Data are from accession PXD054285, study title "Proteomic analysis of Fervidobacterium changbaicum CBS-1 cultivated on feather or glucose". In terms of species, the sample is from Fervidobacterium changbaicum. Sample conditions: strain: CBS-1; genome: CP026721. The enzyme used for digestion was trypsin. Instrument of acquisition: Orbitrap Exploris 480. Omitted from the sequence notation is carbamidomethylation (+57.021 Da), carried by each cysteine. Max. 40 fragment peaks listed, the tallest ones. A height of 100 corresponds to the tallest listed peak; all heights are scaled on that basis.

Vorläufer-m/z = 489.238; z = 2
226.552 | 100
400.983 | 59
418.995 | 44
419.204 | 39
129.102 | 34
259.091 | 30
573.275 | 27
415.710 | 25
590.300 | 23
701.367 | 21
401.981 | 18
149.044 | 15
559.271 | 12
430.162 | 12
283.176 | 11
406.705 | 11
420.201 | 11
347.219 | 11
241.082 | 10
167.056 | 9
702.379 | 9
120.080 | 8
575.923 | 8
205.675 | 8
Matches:
1. FRDPGKEE (0.98)
Modified residues: none; Molecular formula: C42H64N12O15; Matched intensity: 33%; Backbone bonds with an ion: 4 of 7; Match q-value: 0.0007; Observed mass: 976.461 Da
Ions assigned:
120.080: imm F
259.091: y2-H2O
283.176: int(PGK)
406.705: b7-H2O++
415.710: b7++
419.204: b3
559.271: y5
573.275: b5
701.367: b6